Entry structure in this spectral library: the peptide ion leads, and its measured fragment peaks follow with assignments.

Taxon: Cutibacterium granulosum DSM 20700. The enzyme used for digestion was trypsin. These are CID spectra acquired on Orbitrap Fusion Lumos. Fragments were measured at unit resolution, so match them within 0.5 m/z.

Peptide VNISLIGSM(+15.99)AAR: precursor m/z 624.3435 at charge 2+
199.15 15
214.06 16 b2
227.18 38
228.16 5
246.16 6 y2
281.14 9
317.20 8 y3
326.29 30
327.28 12 b3
328.09 10
367.17 11
370.32 6
385.25 5
396.21 8 b4-H2O
397.11 6
414.21 15 b4
462.40 49
482.30 6
487.18 7
489.27 5
490.91 6
493.43 6
506.21 9
509.38 19 b5-H2O
510.31 10
511.91 60
518.08 10 y10 2+
522.07 5
524.07 6
527.35 13 b5
528.16 11
532.50 18
551.26 12 y5
552.25 6 y5 isotope
554.17 6
564.07 5
568.37 7
579.29 6
584.17 6
585.47 11
586.43 9
589.25 7
592.74 6
595.05 9
596.38 48
597.32 6
603.55 7
606.46 6
607.43 12
608.31 83 y6
609.29 18 y6 isotope
610.39 12
612.55 9
615.41 38 precursor-H2O 2+
616.37 22
617.18 9
634.11 5
640.45 26 b6
641.45 8 b6 isotope
645.28 8
653.39 25
667.59 8
680.29 9
697.51 9 b7
700.46 5
721.40 46 y7
722.44 17 y7 isotope
723.42 7
736.18 10
744.38 10
745.31 21
776.43 34
777.10 7
787.52 7
795.09 5
825.62 13
829.58 7
835.48 9
842.91 5
843.94 16
845.56 7
849.57 5
850.43 8
851.36 15
852.46 30
861.64 7
864.35 5
866.43 6
868.34 6
880.89 16
903.49 7
921.76 24
922.71 13
923.51 100
924.51 52
1002.57 9 b10
1022.64 10
1035.58 5
1064.44 9
1073.63 23 b11
Probability: 99%

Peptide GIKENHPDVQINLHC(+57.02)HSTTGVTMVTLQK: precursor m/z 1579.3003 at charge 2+
470.20 18
605.75 21
651.61 28
667.81 18
679.31 54 b6
691.60 20
818.40 72
819.50 68
875.45 26
891.56 65 b8
963.51 29
976.55 18 y9
977.40 21
990.46 28 b9
1061.68 50
1077.55 37 y10
1118.72 42 b10
1150.59 21
1185.64 100
1186.75 37
1187.72 52
1203.77 19 a11
1218.39 20
1219.82 23
1231.66 34 b11
1232.65 47
1239.81 42
1241.51 34
1246.66 20
1266.78 37
1287.28 20
1309.21 20
1322.77 18
1324.62 19
1327.68 22 b12-H2O
1329.68 18
1335.72 30
1336.76 48
1345.75 21 b12
1356.73 21
1365.60 24
1375.20 31
1379.54 25
1386.00 60
1398.67 28
1401.73 27
1402.80 28 y13
1403.77 36
1405.76 50
1406.77 29
1425.60 28
1434.48 20
1442.90 52
1458.92 50 b13
1465.53 23
1480.77 48
1495.47 33
1503.65 35
1504.81 19
1505.82 40
1507.33 47
1509.40 20
1512.54 17
1515.86 94
1525.55 52
1529.82 31
1544.86 53
1545.98 34
1546.91 23
1547.84 22
1549.76 21
1561.96 96
1562.77 59
1563.91 40
1581.87 24
1597.10 44
1665.02 18
1681.93 28 y15-H2O
1682.85 47
1683.95 22
1701.19 49
1705.94 33
1710.50 28
1712.14 19
1734.19 26
1738.63 18
1754.16 30
1755.95 53 b15
1778.14 18
1782.60 19
1816.98 22
1859.15 27
1893.07 35 b16
1894.02 53
1894.97 31
1912.15 22
1926.05 29
1964.10 21
1972.96 22
1992.05 19
Probability: 99%

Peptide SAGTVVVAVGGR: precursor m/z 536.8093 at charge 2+
157.02 6
185.20 14
228.17 7
232.12 6 y2
272.26 7 y3-NH3
281.04 10
282.13 9
289.23 34 y3
290.14 6
299.21 7 b4-H2O
317.11 15 b4
345.21 6
359.34 8
368.24 7
371.19 6
372.36 6
375.42 7
387.27 5
388.28 25 y4
398.25 20 b5-H2O
412.10 5
416.39 32 b5
432.21 21
435.66 7
436.28 8
437.68 5
444.72 5
458.06 10 y10 2+
459.25 25 y5
460.38 7 y5 isotope
469.19 6
472.12 11
473.41 5
480.30 6
486.35 17
488.45 26
493.09 6
497.31 11 b6-H2O
501.31 8
502.24 5
503.20 8
504.16 11
505.68 10
511.00 7
515.02 36
516.61 10
518.62 12
519.22 12
520.16 19
522.35 13
524.00 35
525.39 8
527.90 100 precursor-H2O 2+
531.09 66
558.33 22 y6
559.40 5 y6 isotope
563.32 53
564.27 9
571.59 6
587.34 22
588.34 7
589.39 17
590.38 5
596.45 5 b7-H2O
605.24 5
614.58 19
625.28 5
627.06 7
628.50 17
634.39 32
635.31 6
639.70 5
654.08 6
657.44 46 y7
658.43 16 y7 isotope
667.23 11
670.38 8
676.29 6
682.27 6
685.23 16
686.26 11
688.22 6
691.13 14
691.91 6
697.60 8
703.52 7
718.16 6
756.51 15 y8
760.36 11
766.54 11 b9-H2O
773.51 5
774.36 5
784.48 11 b9
841.54 7 b10
844.53 19
845.40 13
874.49 9
888.59 38
889.52 19
914.57 10 y10
Probability: 99%

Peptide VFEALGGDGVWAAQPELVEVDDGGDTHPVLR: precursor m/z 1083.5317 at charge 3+
447.25 8 b4
484.39 9 y4
485.28 6
515.23 6
560.39 16 b5
561.37 7 b5 isotope
617.38 5 b6
646.46 6 a7
674.35 8 b7
696.55 5
722.65 9
723.58 11
742.40 6
744.33 6
754.90 11 y14 2+
771.21 7
784.36 6
789.39 12 b8
790.46 8
801.39 5
811.47 6 y15 2+
812.94 5
829.36 5
846.45 8 b9
847.46 8
853.69 5
900.42 5
909.30 5
915.49 6 y17-H2O 2+
916.33 5
917.57 9 a10
924.62 18 y17 2+
925.49 30
927.51 22 b10-H2O
928.51 12 b10-H2O isotope
945.51 37 b10
946.48 26 b10 isotope
947.46 10
951.51 11 y9
952.71 9
954.66 6
978.64 6
980.12 11
988.85 8
989.67 6
1005.14 6
1024.51 20
1025.32 21
1039.70 5
1041.67 8
1050.90 5
1051.89 6
1052.68 6
1059.91 51 y20 2+
1060.75 33
1062.05 9
1065.83 9
1066.58 19 y10
1067.62 7 y10 isotope
1070.81 7
1071.65 5
1112.85 9
1113.81 9
1114.59 5
1131.69 12 b11
1132.63 12
1133.75 5
1143.85 6
1144.69 5
1152.98 93 y21 2+
1153.74 93
1154.67 12
1184.65 5 b12-H2O
1202.68 28 b12
1203.63 12 b12 isotope
1204.78 5
1230.95 31 y23 2+
1231.82 19
1232.60 7
1247.63 7
1267.85 7
1273.72 10 b13
1274.62 7 b13 isotope
1288.71 17
1289.53 9
1308.30 8
1311.71 5
1317.02 33 y25 2+
1317.91 14
1336.62 5
1337.68 6
1345.84 100
1346.75 25
1383.76 5
1402.01 27 y27 2+
1402.85 25
1403.95 9
1409.83 6 y13
1848.11 6 y17
1849.01 5 y17 isotope
Probability: 99%

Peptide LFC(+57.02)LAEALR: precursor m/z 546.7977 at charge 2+
173.11 2
175.02 9 y1
201.08 2
211.13 2
228.09 10
229.07 2
233.18 29 a2
234.19 3
261.14 28 b2
262.14 3
274.17 4
288.26 13 y2
289.27 2
302.13 11
303.08 9
304.22 2
327.09 2
330.10 2
345.12 2
359.22 19 y3
360.21 4 y3 isotope
375.30 2
393.16 3 a3
402.18 2
407.67 3
415.30 12
416.55 35 y7 2+
417.20 12
421.23 47 b3
422.19 7 b3 isotope
423.44 2
432.20 3
443.33 8
444.26 2
447.29 14
449.50 2
457.23 2
458.22 2
470.77 3
474.17 4
483.33 3
488.29 34 y4
489.31 10 y4 isotope
490.41 10 y8 2+
496.93 2
497.71 4
506.35 4 a4
507.55 4
514.19 5
518.35 3
528.23 3
529.39 4
530.27 3
532.96 4
534.27 17 b4
535.25 5 b4 isotope
537.91 9 precursor-H2O 2+
538.95 2
541.79 2
559.33 50 y5
560.29 16 y5 isotope
577.47 4
605.40 18 b5
606.36 6 b5 isotope
628.14 2
637.40 2
643.43 6
644.37 2
645.39 4
672.45 50 y6
673.42 14 y6 isotope
676.43 16
677.40 27
678.48 9
684.45 2
703.48 2
705.37 25
706.07 11
707.24 2
716.41 4 b6-H2O
717.47 2 b6-H2O isotope
719.58 2
734.37 9 b6
735.40 4 b6 isotope
747.19 2
756.55 6
778.53 3
779.32 2
789.47 2
790.46 4
805.49 12 b7
806.51 2 b7 isotope
829.51 2
832.51 100 y7
833.45 39 y7 isotope
846.45 2
891.59 4
893.58 5
918.58 15 b8
919.57 5 b8 isotope
Probability: 99%